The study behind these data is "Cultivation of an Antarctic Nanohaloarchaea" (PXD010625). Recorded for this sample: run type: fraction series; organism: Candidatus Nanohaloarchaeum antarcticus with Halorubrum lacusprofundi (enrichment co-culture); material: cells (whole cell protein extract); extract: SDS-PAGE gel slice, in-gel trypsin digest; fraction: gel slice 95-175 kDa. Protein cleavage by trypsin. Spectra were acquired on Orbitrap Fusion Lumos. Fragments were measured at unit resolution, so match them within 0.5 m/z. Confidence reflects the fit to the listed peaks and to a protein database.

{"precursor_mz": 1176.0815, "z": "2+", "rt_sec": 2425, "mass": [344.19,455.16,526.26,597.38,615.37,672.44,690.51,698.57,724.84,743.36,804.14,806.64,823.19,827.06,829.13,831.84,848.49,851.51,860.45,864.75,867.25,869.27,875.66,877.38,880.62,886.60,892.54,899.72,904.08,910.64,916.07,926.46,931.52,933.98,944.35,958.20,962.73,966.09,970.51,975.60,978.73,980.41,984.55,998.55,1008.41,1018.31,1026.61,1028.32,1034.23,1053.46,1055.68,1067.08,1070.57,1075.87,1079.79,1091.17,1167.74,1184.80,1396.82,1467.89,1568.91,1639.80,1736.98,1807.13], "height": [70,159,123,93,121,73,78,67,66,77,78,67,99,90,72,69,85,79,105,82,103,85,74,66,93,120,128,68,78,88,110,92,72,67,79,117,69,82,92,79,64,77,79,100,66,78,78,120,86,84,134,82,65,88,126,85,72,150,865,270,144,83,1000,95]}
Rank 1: EPMDAAPATAPDEGLAAALAAEIR (90%)
PTMs: none
Calculated mass: 2350.1475 Da
Mass error: +0.4 ppm
Intensity explained: 46%
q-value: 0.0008
Residues whose order the peaks leave open: E1-A6, P11-D12, L15-A17, L19-R24
Assigned peaks: y18 = 1736.98, y14 = 1396.82, y15 = 1467.89, b4-18 = 455.16, y12 = 1184.80, y16 = 1568.91, y11 = 1055.68, b5-18 = 526.26, b6 = 615.37, y10 = 998.55, b6-18 = 597.38, y18^2+ = 869.27, y17 = 1639.80, y7 = 743.36, y6 = 672.44